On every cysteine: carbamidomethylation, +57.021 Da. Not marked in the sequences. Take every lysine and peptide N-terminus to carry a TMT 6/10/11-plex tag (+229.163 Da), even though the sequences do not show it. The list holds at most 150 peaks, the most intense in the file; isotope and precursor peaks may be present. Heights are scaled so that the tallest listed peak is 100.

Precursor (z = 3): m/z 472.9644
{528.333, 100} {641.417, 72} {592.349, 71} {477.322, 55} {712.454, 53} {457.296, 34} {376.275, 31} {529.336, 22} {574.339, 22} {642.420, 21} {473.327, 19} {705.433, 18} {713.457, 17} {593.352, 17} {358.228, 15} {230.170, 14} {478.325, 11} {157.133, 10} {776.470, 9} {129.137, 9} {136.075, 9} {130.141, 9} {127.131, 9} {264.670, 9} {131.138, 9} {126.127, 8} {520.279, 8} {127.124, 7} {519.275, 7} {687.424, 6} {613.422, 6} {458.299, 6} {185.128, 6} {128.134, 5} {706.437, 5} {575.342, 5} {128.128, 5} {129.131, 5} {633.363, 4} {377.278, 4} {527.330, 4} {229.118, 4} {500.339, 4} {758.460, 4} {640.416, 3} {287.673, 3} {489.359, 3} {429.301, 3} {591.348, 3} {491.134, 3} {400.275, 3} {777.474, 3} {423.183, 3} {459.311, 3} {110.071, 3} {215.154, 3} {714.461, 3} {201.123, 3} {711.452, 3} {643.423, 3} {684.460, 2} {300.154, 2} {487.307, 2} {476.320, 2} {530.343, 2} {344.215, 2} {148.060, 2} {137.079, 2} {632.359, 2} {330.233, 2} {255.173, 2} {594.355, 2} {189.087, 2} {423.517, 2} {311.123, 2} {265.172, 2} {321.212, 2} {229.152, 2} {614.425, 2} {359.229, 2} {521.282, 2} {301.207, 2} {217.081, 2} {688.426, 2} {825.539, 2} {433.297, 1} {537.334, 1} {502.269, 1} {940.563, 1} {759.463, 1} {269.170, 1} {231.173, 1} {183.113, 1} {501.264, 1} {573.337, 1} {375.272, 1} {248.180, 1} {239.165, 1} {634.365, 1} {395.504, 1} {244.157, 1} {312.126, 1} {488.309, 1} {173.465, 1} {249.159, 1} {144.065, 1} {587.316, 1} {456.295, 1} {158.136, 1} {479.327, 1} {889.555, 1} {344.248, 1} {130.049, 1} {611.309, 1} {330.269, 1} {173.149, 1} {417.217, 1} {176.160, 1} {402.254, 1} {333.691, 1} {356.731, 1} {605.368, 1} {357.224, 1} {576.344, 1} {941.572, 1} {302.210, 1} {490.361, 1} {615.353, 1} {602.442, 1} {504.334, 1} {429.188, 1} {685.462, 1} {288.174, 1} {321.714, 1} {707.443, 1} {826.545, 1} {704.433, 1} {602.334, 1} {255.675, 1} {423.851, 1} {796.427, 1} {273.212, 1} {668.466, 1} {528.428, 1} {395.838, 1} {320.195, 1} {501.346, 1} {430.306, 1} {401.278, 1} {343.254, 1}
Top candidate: QVAIALDTK
Chance of being right: 99%
PTMs: only the fixed ones
Elemental formula: C58[13C]8H115N13[15N]2O18
Precursor error: -2.8 ppm
Share of listed intensity explained: 83%
Backbone bonds with an ion: 8 of 8
From protein: Pyruvate kinase (CTHT_0017880, G0S2N6)
Species: Chaetomium thermophilum
Identified fragments:
* 376.275 = y1
* 477.322 = y2
* 239.165 = y2++
* 592.349 = y3
* 705.433 = y4
* 776.470 = y5
* 889.555 = y6
* 358.228 = b1
* 457.296 = b2
* 528.333 = b3
* 641.417 = b4
* 712.454 = b5
* 825.539 = b6
* 940.563 = b7
* 459.311 = y2-H2O
* 574.339 = y3-H2O
* 287.673 = y3-H2O++
* 687.424 = y4-H2O
* 344.215 = y4-H2O++
* 758.460 = y5-H2O
* 330.233 = a1
* 429.301 = a2
* 500.339 = a3
* 613.422 = a4
* 684.460 = a5
* 157.133 = internal AI-CO
* 185.128 = internal AI
* 189.087 = internal DT-CO
* 201.123 = internal LD-CO
* 217.081 = internal DT
* 229.118 = internal LD
* 300.154 = internal ALD
* 230.170 = whole tag
* 126.127 = reporter
* 127.124 = reporter
* 127.131 = reporter
* 128.128 = reporter
* 128.134 = reporter
* 129.131 = reporter
* 129.137 = reporter
* 130.141 = reporter
* 131.138 = reporter
* 158.136 = internal AI-CO isotope
* 231.173 = whole tag isotope
* 288.174 = y3-H2O++ isotope
* 359.229 = b1 isotope
* 377.278 = y1 isotope
* 430.306 = a2 isotope
* 458.299 = b2 isotope
* 478.325 = y2 isotope
* 479.327 = y2 2nd isotope
* 501.346 = a3 isotope
* 529.336 = b3 isotope
* 530.343 = b3 2nd isotope
* 575.342 = y3-H2O isotope
* 576.344 = y3-H2O 2nd isotope
* 593.352 = y3 isotope
* 594.355 = y3 2nd isotope
* 614.425 = a4 isotope
* 642.420 = b4 isotope
* 643.423 = b4 2nd isotope
* 685.462 = a5 isotope
* 688.426 = y4-H2O isotope
* 706.437 = y4 isotope
* 707.443 = y4 2nd isotope
* 713.457 = b5 isotope
* 714.461 = b5 2nd isotope
* 759.463 = y5-H2O isotope
* 777.474 = y5 isotope
* 826.545 = b6 isotope
* 941.572 = b7 isotope

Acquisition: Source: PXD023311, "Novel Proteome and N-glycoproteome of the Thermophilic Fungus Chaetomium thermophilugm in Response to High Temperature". The sample material stems from Thermochaetoides thermophila. Protease for the digest: trypsin. Instrument = Q Exactive Plus; fragmentation = HCD.